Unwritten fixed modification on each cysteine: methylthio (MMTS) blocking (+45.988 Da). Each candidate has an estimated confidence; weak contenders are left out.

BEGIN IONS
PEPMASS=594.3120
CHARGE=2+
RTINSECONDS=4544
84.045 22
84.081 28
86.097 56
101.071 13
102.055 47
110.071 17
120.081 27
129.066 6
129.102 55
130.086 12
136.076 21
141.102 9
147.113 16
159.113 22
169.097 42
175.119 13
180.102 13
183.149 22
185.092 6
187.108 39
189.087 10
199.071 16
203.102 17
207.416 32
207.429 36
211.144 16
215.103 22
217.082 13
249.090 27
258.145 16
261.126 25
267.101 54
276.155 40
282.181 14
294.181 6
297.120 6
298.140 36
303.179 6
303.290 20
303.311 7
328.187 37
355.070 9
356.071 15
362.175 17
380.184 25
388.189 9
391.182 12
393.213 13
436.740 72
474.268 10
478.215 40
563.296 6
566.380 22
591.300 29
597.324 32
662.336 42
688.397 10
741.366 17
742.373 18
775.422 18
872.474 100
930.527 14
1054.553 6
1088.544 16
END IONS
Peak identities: 147.113 is y1 +K, 276.155 is y2 +E, 391.182 is y3 +N(deam), 478.215 is y4 +S, 591.300 is y5 +I, 662.336 is y6 +A, 775.422 is y7 +L, 872.474 is y8 +P, 436.740 is y8(2+), 1088.544 is y10 +SE, 187.108 is b2 +VS, 597.324 is b6, 129.102 is y1-H2O, 130.086 is y1-NH3, 258.145 is y2-H2O, 169.097 is b2-H2O, 298.140 is b3-H2O, 159.113 is a2, 183.149 is internal PL-CO, 189.087 is internal SE-CO, 199.071 is internal SE-H2O, 211.144 is internal PL, 217.082 is internal SE, 282.181 is internal PLA, 84.045 is immonium E-H2O, 84.081 is immonium K-NH3, 86.097 is immonium L/I, 102.055 is immonium E
Possible peptides: {"VSEPLAISN(deam)EK": 0.99}
Modifications: deamidation on N9
Chemical formula: C51H86N12O20
Error: +1.1 ppm
Protein: Probable helicase senataxin (Setx, A2AKX3)
Measured neutral mass: 1186.609 Da
Residues whose order the peaks leave open: none

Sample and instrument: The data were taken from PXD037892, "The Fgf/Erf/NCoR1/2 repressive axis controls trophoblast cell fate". Organism of origin: Mus musculus. Sample conditions: strain: TSGFP trophoblast stem cell line; material: trophoblast stem cells; genotype: Tbl1x-3xFlag overexpression; treatment: PD0325901; dose: 3 µM; extract: anti-FLAG co-immunoprecipitation of nuclear extract, on-bead digest; method: Q Exactive HF. Enzyme used for proteolysis: trypsin. Peptide fragmentation: HCD.